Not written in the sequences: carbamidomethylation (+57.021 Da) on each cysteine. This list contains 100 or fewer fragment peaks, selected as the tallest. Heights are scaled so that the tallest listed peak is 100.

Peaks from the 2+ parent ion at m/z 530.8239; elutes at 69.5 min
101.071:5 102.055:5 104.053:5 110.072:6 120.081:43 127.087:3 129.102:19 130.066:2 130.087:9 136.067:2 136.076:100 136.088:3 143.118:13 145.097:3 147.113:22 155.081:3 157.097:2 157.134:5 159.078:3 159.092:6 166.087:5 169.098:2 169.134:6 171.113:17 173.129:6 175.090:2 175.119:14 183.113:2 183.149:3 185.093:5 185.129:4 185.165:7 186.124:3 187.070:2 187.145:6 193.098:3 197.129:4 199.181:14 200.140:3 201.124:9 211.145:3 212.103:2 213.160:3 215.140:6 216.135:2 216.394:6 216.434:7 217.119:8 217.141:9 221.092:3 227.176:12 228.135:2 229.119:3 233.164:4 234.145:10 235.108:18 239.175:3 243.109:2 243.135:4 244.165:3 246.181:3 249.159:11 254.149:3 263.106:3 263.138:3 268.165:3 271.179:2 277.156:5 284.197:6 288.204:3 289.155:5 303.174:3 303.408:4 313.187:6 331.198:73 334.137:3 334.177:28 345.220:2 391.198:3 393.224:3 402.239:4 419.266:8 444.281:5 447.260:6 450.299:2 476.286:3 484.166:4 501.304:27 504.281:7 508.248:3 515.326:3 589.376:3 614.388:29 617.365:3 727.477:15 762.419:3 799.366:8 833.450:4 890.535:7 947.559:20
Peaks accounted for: 129.102 y1-H2O, 130.087 y1-NH3, 136.076 imm(Y), 143.118 a2, 147.113 y1, 171.113 b2, 244.165 y2, 284.197 internal-GLL, 334.177 b3, 391.198 b4, 444.281 y4, 447.260 internal-YGLL, 476.286 a5, 504.281 b5, 617.365 b6, 727.477 y7, 890.535 y8, 947.559 y9
Sequence: LGYGLLVTPK
Probability: 99%
Alternatives: -
Molecular formula: C51H85N11O13
Calculated mass: 1059.6328 Da
Precursor mass error: +0.4 ppm
Share of listed intensity explained: 35%
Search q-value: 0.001
Observed mass: 1059.633 Da

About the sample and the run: Protease for the digest: trypsin. Method used for fragmentation: HCD.